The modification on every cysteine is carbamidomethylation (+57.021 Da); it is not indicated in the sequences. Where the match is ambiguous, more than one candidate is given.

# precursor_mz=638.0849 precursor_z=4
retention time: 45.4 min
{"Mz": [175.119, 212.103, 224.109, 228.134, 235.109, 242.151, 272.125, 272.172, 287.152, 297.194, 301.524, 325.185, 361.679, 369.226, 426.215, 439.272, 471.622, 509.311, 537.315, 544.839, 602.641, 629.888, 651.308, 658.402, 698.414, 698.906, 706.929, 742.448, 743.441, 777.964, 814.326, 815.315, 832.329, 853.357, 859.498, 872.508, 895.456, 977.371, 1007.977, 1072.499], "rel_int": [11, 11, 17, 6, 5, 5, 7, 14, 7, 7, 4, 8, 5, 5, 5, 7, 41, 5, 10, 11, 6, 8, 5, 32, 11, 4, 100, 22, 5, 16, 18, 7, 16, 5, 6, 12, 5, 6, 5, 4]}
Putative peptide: QWGVDMDYAAPGGLAKPVRPAPPR (0.99)
Chemical formula: C115H177N33O31S; Error: +3.8 ppm; Explained intensity: 82%; Backbone bonds with an ion: 11 of 23; Residues the ladder does not order: Q1-D7, G13-L14, A15-R19, P20-A21
Fragment ions:
175.119: y1
212.103: int(PGG)
228.134: int(GGL)
235.109: int(YA)
242.151: int(GLA)
272.125: int(GVD)
272.172: y2
287.152: a2
297.194: int(AKP)
325.185: int(PGGL)
369.226: y3
439.272: y13 3+
471.622: y14 3+
537.315: y5
544.839: y10 2+
629.888: y12 2+
658.402: y13 2+
698.414: y14-NH3 2+
706.929: y14 2+
742.448: y15 2+
777.964: y16 2+
814.326: b7-H2O
832.329: b7
859.498: y17 2+
872.508: y8-NH3

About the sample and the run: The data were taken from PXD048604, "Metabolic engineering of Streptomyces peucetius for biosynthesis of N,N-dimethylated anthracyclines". The origin of the sample is Streptomyces peucetius subsp. caesius. Digested with trypsin. Fragmentation: HCD; instrument: Q Exactive HF.